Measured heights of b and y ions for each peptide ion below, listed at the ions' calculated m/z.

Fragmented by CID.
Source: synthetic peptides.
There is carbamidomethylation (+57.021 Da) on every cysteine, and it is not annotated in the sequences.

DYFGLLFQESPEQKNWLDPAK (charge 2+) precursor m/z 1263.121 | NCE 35
426.166	1	b3
430.230	9	y4
483.187	9	b4
543.314	5	y5
596.271	12	b5
663.346	2	y11^2+
706.862	2	y12^2+
709.356	15	b6
729.393	10	y6
771.383	1	y13^2+
835.413	3	y14^2+
843.436	20	y7
856.424	16	b7
898.928	2	b15^2+
908.947	22	y15^2+
965.489	26	y16^2+
971.531	13	y8
984.483	8	b8
991.968	2	b16^2+
1022.031	8	y17^2+
1048.510	2	b17^2+
1050.542	31	y18^2+
1099.589	22	y9
1106.023	3	b18^2+
1113.525	23	b9
1124.076	32	y19^2+
1154.550	1	b19^2+
1190.068	3	b20^2+
1200.557	15	b10
1205.608	84	y20^2+
1228.632	9	y10
1325.685	87	y11
1412.717	100	y12
1426.652	4	b12
1541.759	45	y13
1554.711	6	b13
1669.818	24	y14
1682.806	4	b14
1796.849	6	b15
1816.886	43	y15
1929.970	12	y16
1982.928	7	b16

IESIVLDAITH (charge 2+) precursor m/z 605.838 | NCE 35
243.134	28	b2
257.124	4	y2
330.166	10	b3
370.208	8	y3
441.246	13	y4
443.250	12	b4
484.774	3	y9^2+
542.318	24	b5
549.295	5	y10^2+
556.273	46	y5
655.403	13	b6
669.357	67	y6
768.425	74	y7
770.429	9	b7
841.467	4	b8
881.509	12	y8
954.551	5	b9
968.541	100	y9
1055.598	2	b10
1097.584	3	y10

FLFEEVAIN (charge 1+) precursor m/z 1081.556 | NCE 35
666.313	3	b5
765.382	9	b6
821.404	2	y7
836.419	39	b7
949.503	100	b8

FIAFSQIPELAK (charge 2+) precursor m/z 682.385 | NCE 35
218.150	2	y2
261.160	22	b2
331.234	5	y3
332.197	21	b3
399.740	5	y7^2+
443.256	7	y8^2+
460.277	5	y4
479.265	11	b4
516.790	7	y9^2+
552.308	20	y10^2+
557.329	100	y5
566.297	11	b5
608.850	9	y11^2+
670.413	33	y6
694.356	11	b6
798.472	26	y7
807.440	53	b7
885.504	70	y8
904.493	6	b8
1032.572	43	y9
1033.535	21	b9
1103.609	80	y10
1146.619	10	b10
1216.694	7	y11
1217.656	11	b11

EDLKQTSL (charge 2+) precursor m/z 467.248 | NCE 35
132.102	4	y1
219.134	100	y2
245.077	12	b2
320.182	24	y3
345.213	16	y6^2+
358.161	12	b3
401.701	36	b7^2+
402.727	12	y7^2+
448.240	60	y4
576.335	88	y5
614.314	4	b5
689.419	24	y6
715.362	20	b6
802.394	40	b7

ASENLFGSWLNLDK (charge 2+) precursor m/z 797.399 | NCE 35
262.140	6	y2
375.224	6	y3
402.162	3	b4
489.267	23	y4
515.246	22	b5
602.351	18	y5
653.843	2	y11^2+
662.314	17	b6
718.364	7	y12^2+
719.336	4	b7
761.880	3	y13^2+
788.430	48	y6
806.368	2	b8
875.462	21	y7
932.484	97	y8
992.447	4	b9
1079.552	100	y9
1105.531	10	b10
1192.636	10	y10
1219.574	6	b11
1306.679	7	y11
1332.658	10	b12
1447.685	6	b13

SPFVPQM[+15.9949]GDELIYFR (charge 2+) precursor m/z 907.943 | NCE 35
322.187	2	y2
332.160	19	b3
431.229	22	b4
485.251	13	y3
598.335	4	y4
644.306	1	y10^2+
692.832	94	y11^2+
711.419	4	y5
742.366	25	y12^2+
803.376	1	b7
815.900	1	y13^2+
840.461	6	y6
864.427	2	y14^2+
955.488	1	y7
975.424	2	b9
1012.510	9	y8
1104.467	1	b10
1159.545	7	y9
1217.551	2	b11
1287.604	2	y10
1330.635	8	b12
1384.657	100	y11
1483.725	8	y12
1493.698	2	b13
1630.793	1	y13
1640.766	1	b14

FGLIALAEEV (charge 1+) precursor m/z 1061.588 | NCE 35
318.181	1	b3
431.265	2	b4
502.302	17	b5
560.293	5	y5
615.386	21	b6
631.330	13	y6
686.424	27	b7
744.414	8	y7
815.466	41	b8
857.498	2	y8
914.519	2	y9
944.509	100	b9

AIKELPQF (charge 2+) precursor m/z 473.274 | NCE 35
166.086	11	y1
185.128	6	b2
294.145	2	y2
313.223	2	b3
326.705	1	b6^2+
391.198	100	y3
437.755	2	y7^2+
442.266	4	b4
504.282	2	y4
555.350	73	b5
633.324	3	y5
652.403	3	b6
761.419	23	y6
780.461	26	b7

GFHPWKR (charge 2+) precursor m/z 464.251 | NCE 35
175.119	7	y1
293.677	3	y4^2+
303.214	1	y2
342.156	31	b3
362.206	43	y5^2+
435.740	2	y6^2+
489.293	3	y3
586.346	100	y4
625.288	1	b5
723.405	5	y5
753.383	6	b6

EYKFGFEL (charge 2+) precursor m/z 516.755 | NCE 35
261.145	16	y2
284.642	13	b4^2+
370.703	3	y6^2+
386.687	43	b6^2+
408.213	6	y3
421.208	3	b3
451.208	100	b7^2+
452.234	41	y7^2+
465.234	17	y4
612.303	10	y5
625.298	3	b5
740.398	6	y6
772.366	10	b6
901.409	8	b7